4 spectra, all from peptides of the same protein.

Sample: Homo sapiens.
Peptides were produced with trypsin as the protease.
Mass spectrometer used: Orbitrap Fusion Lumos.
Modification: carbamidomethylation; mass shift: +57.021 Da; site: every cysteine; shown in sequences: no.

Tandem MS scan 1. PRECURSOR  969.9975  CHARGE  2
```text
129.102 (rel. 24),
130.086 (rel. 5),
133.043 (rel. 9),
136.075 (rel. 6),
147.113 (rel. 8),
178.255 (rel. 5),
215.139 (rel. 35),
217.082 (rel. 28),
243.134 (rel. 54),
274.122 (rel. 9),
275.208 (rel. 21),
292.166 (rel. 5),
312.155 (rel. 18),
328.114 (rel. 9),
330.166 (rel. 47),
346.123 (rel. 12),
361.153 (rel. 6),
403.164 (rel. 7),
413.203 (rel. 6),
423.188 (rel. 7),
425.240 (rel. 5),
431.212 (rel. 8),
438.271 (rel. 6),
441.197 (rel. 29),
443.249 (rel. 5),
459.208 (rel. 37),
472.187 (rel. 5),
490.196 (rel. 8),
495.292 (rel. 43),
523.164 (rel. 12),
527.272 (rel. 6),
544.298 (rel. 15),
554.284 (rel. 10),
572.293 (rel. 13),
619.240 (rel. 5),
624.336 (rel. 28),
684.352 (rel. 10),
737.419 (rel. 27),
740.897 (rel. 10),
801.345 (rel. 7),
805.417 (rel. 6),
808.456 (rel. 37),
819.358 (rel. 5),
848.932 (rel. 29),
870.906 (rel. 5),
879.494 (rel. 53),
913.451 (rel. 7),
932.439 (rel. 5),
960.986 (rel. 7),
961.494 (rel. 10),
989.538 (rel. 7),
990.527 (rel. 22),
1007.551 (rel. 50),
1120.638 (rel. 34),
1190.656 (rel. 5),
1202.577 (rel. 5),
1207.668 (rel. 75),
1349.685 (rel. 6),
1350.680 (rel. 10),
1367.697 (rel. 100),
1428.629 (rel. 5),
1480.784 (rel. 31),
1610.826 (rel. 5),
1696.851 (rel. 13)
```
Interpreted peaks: y1-H2O = 129.10, y1-NH3 = 130.09, immonium C(cam) = 133.04, immonium Y = 136.08, y1 = 147.11, a2 = 215.14, internal ES = 217.08, b2 = 243.13, internal LC = 274.12, y2 = 275.21, internal YK = 292.17, b3-H2O = 312.16, internal ESE-H2O = 328.11, b3 = 330.17, internal ESE = 346.12, internal LCS = 361.15, internal ELC = 403.16, a4 = 431.21, y3 = 438.27, b4-H2O = 441.20, b4 = 459.21, internal SELC = 490.20, y4 = 495.29, a5 = 544.30, b5-H2O = 554.28, b5 = 572.29, y5 = 624.34, y12++ = 684.35, y6 = 737.42, y13++ = 740.90, b7-H2O = 801.35, y14++ = 805.42, y7 = 808.46, b7 = 819.36, y15++ = 848.93, y8 = 879.49, y16++ = 913.45, b8 = 932.44, p-H2O++ = 960.99, p-H2O++ iso1 = 961.49, y9-H2O = 989.54, y9-NH3 = 990.53, y9 = 1007.55, y10 = 1120.64, b11 = 1202.58, y11 = 1207.67, y12-H2O = 1349.69, y12-NH3 = 1350.68, y12 = 1367.70, y13 = 1480.78, y15 = 1696.85
Sequence: LESELCSLQAALEGYKK
Certainty: 99%

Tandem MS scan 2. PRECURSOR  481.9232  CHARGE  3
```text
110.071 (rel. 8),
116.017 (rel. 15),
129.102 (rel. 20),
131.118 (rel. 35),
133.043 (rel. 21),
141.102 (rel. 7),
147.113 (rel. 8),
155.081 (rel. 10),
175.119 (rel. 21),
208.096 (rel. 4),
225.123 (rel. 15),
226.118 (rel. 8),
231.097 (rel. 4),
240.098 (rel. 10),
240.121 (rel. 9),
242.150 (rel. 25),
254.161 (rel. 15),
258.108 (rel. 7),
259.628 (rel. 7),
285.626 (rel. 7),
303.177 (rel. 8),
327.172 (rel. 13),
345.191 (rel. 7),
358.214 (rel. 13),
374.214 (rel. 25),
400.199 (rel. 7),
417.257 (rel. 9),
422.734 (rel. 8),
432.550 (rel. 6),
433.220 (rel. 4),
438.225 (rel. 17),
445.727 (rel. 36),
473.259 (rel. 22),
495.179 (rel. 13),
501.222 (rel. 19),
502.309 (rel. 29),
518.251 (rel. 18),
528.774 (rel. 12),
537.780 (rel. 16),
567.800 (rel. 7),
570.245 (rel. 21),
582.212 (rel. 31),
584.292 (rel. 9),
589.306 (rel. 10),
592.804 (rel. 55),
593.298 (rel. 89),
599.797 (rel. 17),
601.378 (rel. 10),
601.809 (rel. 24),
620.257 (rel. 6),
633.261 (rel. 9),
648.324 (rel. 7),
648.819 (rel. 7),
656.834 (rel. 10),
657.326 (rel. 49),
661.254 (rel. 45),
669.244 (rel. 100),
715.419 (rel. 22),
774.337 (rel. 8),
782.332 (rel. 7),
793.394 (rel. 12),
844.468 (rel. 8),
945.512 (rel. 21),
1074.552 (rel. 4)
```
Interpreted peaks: y1 = 175.12, b2-NH3 = 225.12, internal ET = 231.10, internal QE-H2O = 240.10, b2 = 242.15, internal QE = 258.11, y2 = 303.18, y6++ = 358.21, y3 = 374.21, y7++ = 422.73, y8++ = 473.26, y4 = 502.31, y9-H2O++ = 528.77, y9++ = 537.78, y10-H2O++ = 592.80, y10-NH3++ = 593.30, y5 = 601.38, y10++ = 601.81, y11-H2O++ = 656.83, y11-NH3++ = 657.33, y6 = 715.42, y7 = 844.47, y8 = 945.51, y9 = 1074.55
Sequence: LQQETENVKAQR
Certainty: 99%

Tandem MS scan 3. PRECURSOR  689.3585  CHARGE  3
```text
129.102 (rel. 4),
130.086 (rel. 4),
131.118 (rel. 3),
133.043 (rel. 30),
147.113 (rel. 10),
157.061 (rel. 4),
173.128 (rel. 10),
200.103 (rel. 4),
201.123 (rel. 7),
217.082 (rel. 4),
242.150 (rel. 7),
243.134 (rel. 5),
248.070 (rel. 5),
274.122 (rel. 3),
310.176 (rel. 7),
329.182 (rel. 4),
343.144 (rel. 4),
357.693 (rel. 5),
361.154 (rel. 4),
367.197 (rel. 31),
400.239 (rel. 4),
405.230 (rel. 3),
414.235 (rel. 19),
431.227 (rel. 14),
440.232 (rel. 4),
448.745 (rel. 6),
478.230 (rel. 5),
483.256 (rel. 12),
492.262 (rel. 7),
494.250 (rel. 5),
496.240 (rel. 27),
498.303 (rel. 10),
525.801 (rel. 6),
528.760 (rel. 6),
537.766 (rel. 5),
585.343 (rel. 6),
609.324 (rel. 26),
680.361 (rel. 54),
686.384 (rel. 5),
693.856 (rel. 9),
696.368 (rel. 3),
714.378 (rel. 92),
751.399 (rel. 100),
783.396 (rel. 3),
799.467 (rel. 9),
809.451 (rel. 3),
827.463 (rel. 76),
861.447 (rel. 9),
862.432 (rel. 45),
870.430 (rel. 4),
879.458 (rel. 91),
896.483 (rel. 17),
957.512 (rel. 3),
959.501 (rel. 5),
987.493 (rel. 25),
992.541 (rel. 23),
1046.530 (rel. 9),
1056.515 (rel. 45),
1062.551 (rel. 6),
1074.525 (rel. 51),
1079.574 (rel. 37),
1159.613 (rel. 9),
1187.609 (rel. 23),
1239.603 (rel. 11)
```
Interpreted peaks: y1-H2O = 129.10, y1-NH3 = 130.09, immonium C(cam) = 133.04, y1 = 147.11, internal SL-CO = 173.13, internal QA = 200.10, internal SL = 201.12, internal ES = 217.08, internal LQ = 242.15, internal LE = 243.13, internal CS = 248.07, internal LC = 274.12, y2 = 310.18, internal SLQ = 329.18, internal LCS-H2O = 343.14, b6++ = 357.69, internal LCS = 361.15, y3 = 367.20, b7-H2O++ = 405.23, b7++ = 414.24, y8-H2O++ = 431.23, y8++ = 440.23, y4-H2O = 478.23, b8++ = 494.25, y4 = 496.24, b4 = 498.30, b9-H2O++ = 528.76, b9++ = 537.77, y5 = 609.32, y6 = 680.36, a6 = 686.38, b12++ = 693.86, b6-H2O = 696.37, b6 = 714.38, y7 = 751.40, a7 = 799.47, b7-H2O = 809.45, b7 = 827.46, y8-H2O = 861.45, y8-NH3 = 862.43, b16-NH3++ = 870.43, y8 = 879.46, a8 = 959.50, b8 = 987.49, y9 = 992.54, a9 = 1046.53, b9-H2O = 1056.52, y10-NH3 = 1062.55, b9 = 1074.53, y10 = 1079.57, a10 = 1159.61, b10 = 1187.61, y11 = 1239.60
Sequence: VRLESELCSLQAALEGYK
Certainty: 99%

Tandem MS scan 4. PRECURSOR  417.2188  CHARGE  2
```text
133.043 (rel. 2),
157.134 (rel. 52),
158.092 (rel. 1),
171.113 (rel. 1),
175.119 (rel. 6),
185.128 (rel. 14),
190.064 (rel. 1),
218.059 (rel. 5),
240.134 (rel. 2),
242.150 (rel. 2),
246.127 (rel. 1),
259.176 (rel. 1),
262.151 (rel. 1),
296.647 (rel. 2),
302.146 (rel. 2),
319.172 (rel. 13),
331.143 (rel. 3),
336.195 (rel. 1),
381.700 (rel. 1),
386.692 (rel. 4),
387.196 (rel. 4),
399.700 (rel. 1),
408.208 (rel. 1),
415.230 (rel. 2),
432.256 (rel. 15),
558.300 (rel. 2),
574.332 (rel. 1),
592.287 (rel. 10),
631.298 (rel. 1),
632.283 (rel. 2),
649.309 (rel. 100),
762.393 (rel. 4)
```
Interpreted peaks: immonium C(cam) = 133.04, a2 = 157.13, y1-NH3 = 158.09, internal LG = 171.11, y1 = 175.12, b2 = 185.13, internal GC-CO = 190.06, internal GC = 218.06, b3 = 242.15, y2 = 262.15, y5++ = 296.65, y3-NH3 = 302.15, y3 = 319.17, internal LGC = 331.14, y7++ = 381.70, y4-NH3 = 415.23, y4 = 432.26, y5 = 592.29, y6-H2O = 631.30, y6-NH3 = 632.28, y6 = 649.31, y7 = 762.39
Sequence: ALGCLGSR
Certainty: 99%

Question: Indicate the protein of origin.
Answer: Keratin, type II cuticular Hb2 (KRT82, Q9NSB4).

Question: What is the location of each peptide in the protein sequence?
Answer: ALGCLGSR (48-55), VRLESELCSLQAALEGYK (188-205), LESELCSLQAALEGYKK (190-206), LQQETENVKAQR (346-357).

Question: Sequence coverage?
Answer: The peptides cover 39 of the 513 residues, i.e. 8%.